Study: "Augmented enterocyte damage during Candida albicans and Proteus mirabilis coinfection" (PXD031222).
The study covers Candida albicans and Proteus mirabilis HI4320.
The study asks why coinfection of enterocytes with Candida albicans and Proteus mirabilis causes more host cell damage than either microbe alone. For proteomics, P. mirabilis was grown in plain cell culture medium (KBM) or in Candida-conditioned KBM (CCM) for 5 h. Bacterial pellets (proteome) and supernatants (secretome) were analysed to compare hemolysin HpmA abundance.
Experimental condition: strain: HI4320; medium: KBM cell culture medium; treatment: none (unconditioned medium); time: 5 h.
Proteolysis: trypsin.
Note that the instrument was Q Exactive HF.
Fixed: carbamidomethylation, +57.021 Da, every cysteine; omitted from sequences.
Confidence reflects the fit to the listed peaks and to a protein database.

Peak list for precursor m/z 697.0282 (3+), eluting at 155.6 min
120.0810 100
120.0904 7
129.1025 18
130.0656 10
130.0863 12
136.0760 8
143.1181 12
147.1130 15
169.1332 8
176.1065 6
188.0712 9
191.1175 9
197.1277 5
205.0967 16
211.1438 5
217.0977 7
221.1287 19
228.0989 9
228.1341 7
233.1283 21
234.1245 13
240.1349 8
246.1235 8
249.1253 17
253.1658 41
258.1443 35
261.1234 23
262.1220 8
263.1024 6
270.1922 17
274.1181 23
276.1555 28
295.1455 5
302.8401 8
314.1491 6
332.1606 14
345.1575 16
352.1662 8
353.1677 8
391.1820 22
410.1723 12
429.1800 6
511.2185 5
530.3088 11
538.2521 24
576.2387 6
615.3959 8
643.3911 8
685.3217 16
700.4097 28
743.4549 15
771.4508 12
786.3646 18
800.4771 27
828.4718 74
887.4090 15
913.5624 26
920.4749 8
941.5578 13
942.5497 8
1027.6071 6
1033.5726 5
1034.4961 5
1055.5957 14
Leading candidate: LRPYLGAGLNFTTFFDEK (high)
Mods: none | Elemental formula: C99H145N23O27 | Precursor mass error: -2.5 ppm | Matched intensity: 75% | Protein: Outer membrane protein W (ompW, B4EWI0) | Position in protein: 115-132
Marked peaks: 120.0810 [immonium F], 828.4718 [b8], 253.1658 [b2-17], 258.1443 [y2-18], 276.1555 [y2], 700.4097 [b6], 800.4771 [a8], 913.5624 [a9], 538.2521 [y4], 261.1234 [internal PY], 391.1820 [y3], 233.1283 [internal PY-28], 221.1287 [internal FT-28], 786.3646 [y6], 129.1025 [y1-18], 249.1253 [internal FT], 270.1922 [b2], 685.3217 [y5], 147.1130 [y1], 743.4549 [a7], 887.4090 [y7], 1055.5957 [b10], 941.5578 [b9], 130.0863 [y1-17], 410.1723 [internal FFD], 771.4508 [b7], 530.3088 [b4], 130.0656 [y2-17^2], 615.3959 [a5], 643.3911 [b5], 136.0760 [immonium Y], 228.1341 [internal LN], 263.1024 [internal FD], 1027.6071 [a10], 511.2185 [internal TFFD], 295.1455 [internal FF]